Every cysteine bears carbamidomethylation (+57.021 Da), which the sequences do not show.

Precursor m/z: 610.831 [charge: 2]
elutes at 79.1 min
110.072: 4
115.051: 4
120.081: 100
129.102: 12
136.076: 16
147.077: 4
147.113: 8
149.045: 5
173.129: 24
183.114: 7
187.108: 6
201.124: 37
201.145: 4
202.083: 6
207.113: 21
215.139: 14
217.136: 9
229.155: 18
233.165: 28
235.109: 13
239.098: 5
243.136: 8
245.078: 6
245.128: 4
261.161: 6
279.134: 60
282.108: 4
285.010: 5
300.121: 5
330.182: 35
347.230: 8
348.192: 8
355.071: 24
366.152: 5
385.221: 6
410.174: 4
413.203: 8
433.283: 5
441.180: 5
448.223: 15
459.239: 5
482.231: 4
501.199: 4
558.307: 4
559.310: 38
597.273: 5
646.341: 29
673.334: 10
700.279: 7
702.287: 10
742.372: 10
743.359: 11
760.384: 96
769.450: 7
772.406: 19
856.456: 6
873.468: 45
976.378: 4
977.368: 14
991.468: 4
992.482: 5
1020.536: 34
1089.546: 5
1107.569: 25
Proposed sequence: LSFLNSPDSIK - 0.50 / LSFINSPDSIK - 0.50
I/L variants: identical fragment masses.
Fragment matches, taking the likeliest candidate: 120.081 [imm. F] | 129.102 [y1-H2O] | 147.113 [y1] | 173.129 [a2] | 183.114 [b2-H2O] | 201.124 [b2] | 202.083 [int(NS)] | 207.113 [int(SF-CO)] | 233.165 [int(FL-CO)] | 235.109 [int(SF)] | 261.161 [int(FL)] | 282.108 [int(SPD-H2O)] | 300.121 [int(SPD)] | 330.182 [b3-H2O] | 347.230 [y3] | 348.192 [b3] | 413.203 [int(PDSI)] | 559.310 [y5] | 646.341 [y6] | 742.372 [b7-NH3] | 743.359 [y7-NH3] | 760.384 [y7] | 873.468 [y8] | 1020.536 [y9] | 1107.569 [y10]

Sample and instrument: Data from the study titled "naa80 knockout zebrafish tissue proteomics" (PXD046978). This sample is of Danio rerio origin. Experimental condition: material: gut; genotype: wild type. Enzymatic digestion was performed using trypsin. The peptide ions were fragmented by HCD; the mass spectrometer was Orbitrap Exploris 480.